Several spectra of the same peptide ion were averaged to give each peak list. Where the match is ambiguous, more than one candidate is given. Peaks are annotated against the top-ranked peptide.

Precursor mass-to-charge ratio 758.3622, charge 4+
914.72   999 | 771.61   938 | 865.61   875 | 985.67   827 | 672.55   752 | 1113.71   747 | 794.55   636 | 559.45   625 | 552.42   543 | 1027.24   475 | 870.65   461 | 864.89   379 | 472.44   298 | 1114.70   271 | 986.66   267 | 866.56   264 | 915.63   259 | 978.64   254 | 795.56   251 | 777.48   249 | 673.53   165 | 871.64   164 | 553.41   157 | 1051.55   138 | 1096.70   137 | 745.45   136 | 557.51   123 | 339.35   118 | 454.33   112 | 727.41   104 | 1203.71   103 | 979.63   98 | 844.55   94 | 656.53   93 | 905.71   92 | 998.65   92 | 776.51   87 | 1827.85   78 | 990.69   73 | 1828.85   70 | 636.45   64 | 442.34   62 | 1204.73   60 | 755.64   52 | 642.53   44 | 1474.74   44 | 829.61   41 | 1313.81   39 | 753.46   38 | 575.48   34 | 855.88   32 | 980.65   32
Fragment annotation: y4 at 552.42, y6 +EL at 794.55, y7 +A at 865.61, y8 +L at 978.64, y10 +PQ at 1203.71, y22 3+ at 844.55, b6 at 777.48, b15 2+ at 864.89, b16 +V at 1827.85, b16 2+ at 914.72, b18 2+ +PQ at 1027.24, y6-H2O at 776.51, b15-H2O 2+ at 855.88, b16-H2O 2+ at 905.71, y4 isotope at 553.41, y6 isotope at 795.56, y7 isotope at 866.56, y8 isotope at 979.63, y10 isotope at 1204.73, b16 isotope at 1828.85
Best candidate: SHEFYISGESYAGHYVPQLAELVYDR (prob. 90%)
Calculated mass: 3029.4196 Da
Share of listed intensity explained: 44%
Backbone bonds with an ion: 8 of 25

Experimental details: Species of origin: Zea mays. Fragmentation technique: HCD. MS2 resolution: low (0.5 m/z tolerance).